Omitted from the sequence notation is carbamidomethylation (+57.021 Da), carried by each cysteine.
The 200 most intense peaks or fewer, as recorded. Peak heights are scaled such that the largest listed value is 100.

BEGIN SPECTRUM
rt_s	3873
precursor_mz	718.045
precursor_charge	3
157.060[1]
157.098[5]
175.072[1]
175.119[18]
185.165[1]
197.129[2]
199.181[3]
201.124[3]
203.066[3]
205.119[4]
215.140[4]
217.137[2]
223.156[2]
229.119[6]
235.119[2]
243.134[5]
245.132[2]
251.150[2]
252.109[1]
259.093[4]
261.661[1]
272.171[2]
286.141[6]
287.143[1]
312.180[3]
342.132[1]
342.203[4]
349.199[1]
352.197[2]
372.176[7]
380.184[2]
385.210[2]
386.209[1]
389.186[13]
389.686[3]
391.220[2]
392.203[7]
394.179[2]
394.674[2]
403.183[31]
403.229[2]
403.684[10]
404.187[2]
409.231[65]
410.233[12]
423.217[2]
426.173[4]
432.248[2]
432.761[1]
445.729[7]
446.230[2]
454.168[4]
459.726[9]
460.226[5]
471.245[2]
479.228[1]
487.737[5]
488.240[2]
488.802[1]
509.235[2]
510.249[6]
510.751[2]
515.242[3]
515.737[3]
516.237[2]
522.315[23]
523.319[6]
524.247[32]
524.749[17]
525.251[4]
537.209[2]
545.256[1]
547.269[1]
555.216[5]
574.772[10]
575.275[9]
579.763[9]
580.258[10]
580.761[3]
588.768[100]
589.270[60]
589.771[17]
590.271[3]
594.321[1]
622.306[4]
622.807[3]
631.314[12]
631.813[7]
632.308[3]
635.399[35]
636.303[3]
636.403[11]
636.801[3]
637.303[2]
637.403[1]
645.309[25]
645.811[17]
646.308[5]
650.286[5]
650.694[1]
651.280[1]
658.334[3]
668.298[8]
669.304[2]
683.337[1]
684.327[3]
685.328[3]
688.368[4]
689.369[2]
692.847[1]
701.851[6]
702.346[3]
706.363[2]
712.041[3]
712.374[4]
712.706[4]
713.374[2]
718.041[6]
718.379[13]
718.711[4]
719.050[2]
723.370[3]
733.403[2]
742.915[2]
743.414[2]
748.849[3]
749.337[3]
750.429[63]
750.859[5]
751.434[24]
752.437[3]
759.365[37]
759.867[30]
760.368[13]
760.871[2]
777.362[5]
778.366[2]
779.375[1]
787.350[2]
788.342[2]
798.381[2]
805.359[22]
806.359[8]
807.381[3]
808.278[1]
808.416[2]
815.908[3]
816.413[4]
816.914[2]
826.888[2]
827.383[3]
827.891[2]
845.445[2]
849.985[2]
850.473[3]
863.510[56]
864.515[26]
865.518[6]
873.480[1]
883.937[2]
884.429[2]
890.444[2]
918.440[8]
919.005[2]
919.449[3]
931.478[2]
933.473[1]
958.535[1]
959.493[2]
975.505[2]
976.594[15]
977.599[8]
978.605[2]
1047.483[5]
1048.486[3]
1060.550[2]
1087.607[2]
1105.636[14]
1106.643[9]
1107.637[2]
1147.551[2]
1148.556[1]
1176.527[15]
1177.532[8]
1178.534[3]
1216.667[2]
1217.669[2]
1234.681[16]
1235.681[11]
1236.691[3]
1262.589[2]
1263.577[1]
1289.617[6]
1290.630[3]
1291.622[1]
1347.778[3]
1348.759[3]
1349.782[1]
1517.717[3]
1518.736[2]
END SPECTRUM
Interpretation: SDNHTLHIEEILDLLPHR
Conf.: 0.99
Modifications: none; Molecular formula: C94H150N28O30; Matched intensity: 85%; Bonds covered: 15 of 17; Protein: 3-hydroxyacyl-[acyl-carrier-protein] dehydratase FabZ (fabZ, Q7N8N6); Protein positions: 2-19; Observed mass: 2151.113 Da; Stretches of unproven order: S1-D2, N3-H4
Ion assignments:
- y1, 175.119
- y2, 312.180
- y3, 409.231
- y3^2, 205.119
- y4, 522.315
- y4^2, 261.661
- y5, 635.399
- y6, 750.429
- y7, 863.510
- y8, 976.594
- y8^2, 488.802
- y9, 1105.636
- y10, 1234.681
- y12^2, 742.915
- y14^2, 849.985
- y16^3, 650.694
- b2, 203.066
- b4, 454.168
- b5, 555.216
- b6, 668.298
- b7, 805.359
- b7^2, 403.183
- b8, 918.440
- b8^2, 459.726
- b9, 1047.483
- b9^2, 524.247
- b10, 1176.527
- b10^2, 588.768
- b11, 1289.617
- b11^2, 645.309
- b12^2, 701.851
- b13, 1517.717
- b13^2, 759.365
- b14^2, 815.908
- y3-H2O, 391.220
- y3-NH3, 392.203
- y6-NH3, 733.403
- y10-H2O, 1216.667
- b5-H2O, 537.209
- b6-H2O, 650.286
- b6-NH3, 651.280
- b7-H2O, 787.350
- b7-H2O^2, 394.179
- b7-NH3^2, 394.674
- b9-H2O^2, 515.242
- b9-NH3^2, 515.737
- b10-H2O^2, 579.763
- b10-NH3^2, 580.258
- b11-H2O^2, 636.303
- b12-H2O^2, 692.847
- b13-NH3^2, 750.859
- a2, 175.072
- a4, 426.173
- a7, 777.362
- a8, 890.444
- precursor-H2O^3, 712.041
- precursor^3, 718.041
- internal TL-H2O, 197.129
- internal LD-CO, 201.124
- internal TL, 215.140
- internal LH-CO, 223.156
- internal LD, 229.119
- internal PH, 235.119
- internal IE, 243.134
- internal LH, 251.150
- internal NH, 252.109
- internal EE, 259.093
- internal ILD, 342.203
- internal HTL, 352.197
- internal IEE, 372.176
- internal EILD, 471.245
- internal HIEE, 509.235
- b7^2 13C, 403.684
- b7^2 13C2, 404.187
- y3 13C, 410.233
- b8^2 13C, 460.226
- b9-NH3^2 13C, 516.237
- y4 13C, 523.319
- b9^2 13C, 524.749
- b9^2 13C2, 525.251
- b10-NH3^2 13C, 580.761
- b10^2 13C, 589.270
- b10^2 13C2, 589.771
- b10^2 13C3, 590.271
- y5 13C, 636.403
- b11-H2O^2 13C, 636.801
- b11-H2O^2 13C2, 637.303
- y5 13C2, 637.403
- b11^2 13C, 645.811
- b11^2 13C2, 646.308
- b6 13C, 669.304
- b12^2 13C, 702.346
- precursor-H2O^3 13C, 712.374
- precursor-H2O^3 13C2, 712.706
- precursor^3 13C, 718.379
- precursor^3 13C2, 718.711
- precursor^3 13C3, 719.050
- y12^2 13C, 743.414
- y6 13C, 751.434
- y6 13C2, 752.437
- b13^2 13C, 759.867
- b13^2 13C2, 760.368
- b13^2 13C3, 760.871
- a7 13C, 778.366
- a7 13C2, 779.375
- b7-H2O 13C, 788.342
- b7 13C, 806.359
- b14^2 13C, 816.413
- b14^2 13C2, 816.914
- y14^2 13C, 850.473
- y7 13C, 864.515
- y7 13C2, 865.518
- b8 13C, 919.449
- y8 13C, 977.599
- y8 13C2, 978.605
- b9 13C, 1048.486
- y9 13C, 1106.643
- y9 13C2, 1107.637
- b10 13C, 1177.532
- b10 13C2, 1178.534
- y10-H2O 13C, 1217.669
- y10 13C, 1235.681
- y10 13C2, 1236.691
- b11 13C, 1290.630
- b11 13C2, 1291.622
- b13 13C, 1518.736

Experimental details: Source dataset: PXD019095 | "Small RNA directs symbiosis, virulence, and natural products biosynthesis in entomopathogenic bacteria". Organism(s): Photorhabdus laumondii. Protease used: trypsin. The peptides were measured on Q Exactive.